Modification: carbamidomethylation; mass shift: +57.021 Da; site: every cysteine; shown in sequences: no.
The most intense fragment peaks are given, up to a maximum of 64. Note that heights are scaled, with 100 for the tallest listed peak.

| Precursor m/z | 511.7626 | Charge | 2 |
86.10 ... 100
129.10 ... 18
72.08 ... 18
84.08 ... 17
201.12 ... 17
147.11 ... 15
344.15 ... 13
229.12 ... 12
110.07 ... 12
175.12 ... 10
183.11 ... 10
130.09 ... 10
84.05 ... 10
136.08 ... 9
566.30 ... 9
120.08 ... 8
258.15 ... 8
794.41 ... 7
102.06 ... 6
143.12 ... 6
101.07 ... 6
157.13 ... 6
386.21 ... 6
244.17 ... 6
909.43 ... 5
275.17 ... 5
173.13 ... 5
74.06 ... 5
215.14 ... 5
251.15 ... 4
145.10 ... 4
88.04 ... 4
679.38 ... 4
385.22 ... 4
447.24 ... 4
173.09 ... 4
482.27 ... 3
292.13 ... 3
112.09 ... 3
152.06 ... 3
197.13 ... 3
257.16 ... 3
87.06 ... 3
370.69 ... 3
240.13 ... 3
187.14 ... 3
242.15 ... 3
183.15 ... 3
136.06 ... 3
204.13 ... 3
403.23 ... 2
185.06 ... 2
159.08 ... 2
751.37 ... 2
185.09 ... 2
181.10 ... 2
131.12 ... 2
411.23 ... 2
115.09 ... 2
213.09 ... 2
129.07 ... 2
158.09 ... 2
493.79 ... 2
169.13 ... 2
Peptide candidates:
  LDDLYQQK | 0.99
Modified residues: none
Molecular formula: C45H71N11O16
Error: +2.6 ppm
Cleavages seen: 7 of 7
Protein match: Kinetochore protein NDC80 homolog (NDC80, O14777)
Position in protein: 510-517
Precursor neutral mass: 1021.511 Da
Stretches of unproven order: none
Ions assigned:
147.11  y(1)
275.17  y(2)
403.23  y(3)
566.30  y(4)
679.38  y(5)
794.41  y(6)
909.43  y(7)
229.12  b(2)
344.15  b(3)
129.10  y(1)-H2O
130.09  y(1)-NH3
257.16  y(2)-H2O
258.15  y(2)-NH3
385.22  y(3)-H2O
386.21  y(3)-NH3
201.12  a(2)
292.13  internal YQ
84.05  imm(Q-NH3)
84.08  imm(K-NH3)
86.10  imm(L/I)
88.04  imm(D)
101.07  imm(Q)
136.08  imm(Y)

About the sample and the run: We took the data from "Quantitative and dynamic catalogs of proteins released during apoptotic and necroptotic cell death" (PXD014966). The biological source of the sample is Homo sapiens. Sample details: time: 1 h; method: label-free. Enzyme used for proteolysis: trypsin. Precursors were fragmented using HCD.